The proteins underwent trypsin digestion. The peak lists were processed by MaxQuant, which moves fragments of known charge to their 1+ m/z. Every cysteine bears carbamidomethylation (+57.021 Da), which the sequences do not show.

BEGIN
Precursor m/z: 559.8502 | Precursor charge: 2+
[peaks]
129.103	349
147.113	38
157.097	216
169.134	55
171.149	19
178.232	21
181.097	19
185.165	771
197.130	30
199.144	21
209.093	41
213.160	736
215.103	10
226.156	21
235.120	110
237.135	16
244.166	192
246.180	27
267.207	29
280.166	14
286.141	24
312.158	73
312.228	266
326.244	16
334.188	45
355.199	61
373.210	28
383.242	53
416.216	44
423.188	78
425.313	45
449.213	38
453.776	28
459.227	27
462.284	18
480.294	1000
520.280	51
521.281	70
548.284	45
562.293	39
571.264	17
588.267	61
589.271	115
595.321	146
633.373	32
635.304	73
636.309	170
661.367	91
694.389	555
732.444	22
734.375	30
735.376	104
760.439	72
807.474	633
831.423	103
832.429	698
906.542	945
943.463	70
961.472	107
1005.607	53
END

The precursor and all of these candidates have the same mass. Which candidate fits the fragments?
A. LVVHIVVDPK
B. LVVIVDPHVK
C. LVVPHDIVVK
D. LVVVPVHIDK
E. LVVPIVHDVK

B, peptide LVVIVDPHVK.

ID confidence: 99%
Ion assignments: 147.11 -> y1; 246.18 -> y2; 383.24 -> y3; 480.29 -> y4; 595.32 -> y5; 694.39 -> y6; 807.47 -> y7; 906.54 -> y8; 453.78 -> y8²⁺; 1005.61 -> y9; 213.16 -> b2; 312.23 -> b3; 425.31 -> b4; 129.10 -> y1-H2O; 462.28 -> y4-H2O; 185.17 -> a2; 171.15 -> internal-VV-CO; 199.14 -> internal-VV; 215.10 -> internal-VD; 235.12 -> internal-PH; 237.14 -> internal-HV; 312.16 -> internal-VDP; 334.19 -> internal-PHV; 449.21 -> internal-VDPH